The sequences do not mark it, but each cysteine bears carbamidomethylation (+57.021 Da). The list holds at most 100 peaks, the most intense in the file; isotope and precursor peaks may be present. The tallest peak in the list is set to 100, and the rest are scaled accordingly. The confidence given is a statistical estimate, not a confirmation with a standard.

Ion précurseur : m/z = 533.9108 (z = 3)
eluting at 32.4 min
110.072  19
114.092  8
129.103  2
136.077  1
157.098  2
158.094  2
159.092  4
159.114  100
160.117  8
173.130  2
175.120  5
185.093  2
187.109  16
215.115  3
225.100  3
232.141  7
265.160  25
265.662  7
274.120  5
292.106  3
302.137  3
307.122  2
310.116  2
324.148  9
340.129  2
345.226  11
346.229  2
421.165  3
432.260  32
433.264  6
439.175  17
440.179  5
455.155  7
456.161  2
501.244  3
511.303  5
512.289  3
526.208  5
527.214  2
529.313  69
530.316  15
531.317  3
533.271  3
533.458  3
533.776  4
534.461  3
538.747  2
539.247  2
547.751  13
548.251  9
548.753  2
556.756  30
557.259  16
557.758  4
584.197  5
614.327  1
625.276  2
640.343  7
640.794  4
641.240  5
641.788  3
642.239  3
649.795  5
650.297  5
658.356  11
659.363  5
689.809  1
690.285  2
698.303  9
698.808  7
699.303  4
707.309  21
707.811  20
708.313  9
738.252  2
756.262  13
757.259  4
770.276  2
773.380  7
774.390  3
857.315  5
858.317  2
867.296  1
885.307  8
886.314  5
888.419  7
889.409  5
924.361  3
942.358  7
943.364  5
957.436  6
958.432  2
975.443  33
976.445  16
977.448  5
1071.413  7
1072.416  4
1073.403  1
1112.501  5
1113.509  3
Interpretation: SVDWHSDDEPSLGR
Chance of being right: 99%
Mods: none; Precursor mass error: +9.0 ppm; Explained intensity: 85%
Annotation: y1+ at 175.120, y2+ at 232.141, y3+ at 345.226, y4+ at 432.260, y5+ at 529.313, y5++ at 265.160, y6+ at 658.356, y7+ at 773.380, y8+ at 888.419, y9+ at 975.443, y10+ at 1112.501, y10++ at 556.756, y11++ at 649.795, y12++ at 707.309, b2+ at 187.109, b3+ at 302.137, b5+ at 625.276, b8+ at 942.358, b9+ at 1071.413, y1-NH3+ at 158.094, y2-NH3+ at 215.115, y5-H2O+ at 511.303, y5-NH3+ at 512.289, y6-H2O+ at 640.343, y9-H2O+ at 957.436, y10-H2O++ at 547.751, y11-H2O++ at 640.794, y12-H2O++ at 698.303, b8-H2O+ at 924.361, a2+ at 159.114, internal PS-CO at 157.098, internal PS at 185.093, internal HS at 225.100, internal WH at 324.148, internal HSD at 340.129, internal DWH at 439.175, internal HSDD at 455.155, internal DWHS at 526.208, Imm-H at 110.072, Imm-W at 159.092, a2+ isotope at 160.117, y5++ isotope at 265.662, y3+ isotope at 346.229, y4+ isotope at 433.264, internal DWH isotope at 440.179, internal HSDD isotope at 456.161, internal DWHS isotope at 527.214, y5+ isotope at 530.316, y5+ 2nd isotope at 531.317, y10-H2O++ isotope at 548.251, y10-H2O++ 2nd isotope at 548.753, y10++ isotope at 557.259, y10++ 2nd isotope at 557.758, y11++ isotope at 650.297, y6+ isotope at 659.363, y12-H2O++ isotope at 698.808, y12-H2O++ 2nd isotope at 699.303, y12++ isotope at 707.811, y12++ 2nd isotope at 708.313, y7+ isotope at 774.390, b8+ isotope at 943.364, y9-H2O+ isotope at 958.432, y9+ isotope at 976.445, y9+ 2nd isotope at 977.448, b9+ isotope at 1072.416, y10+ isotope at 1113.509

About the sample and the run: The origin of the sample is Homo sapiens. The experiment used HCD for fragmentation.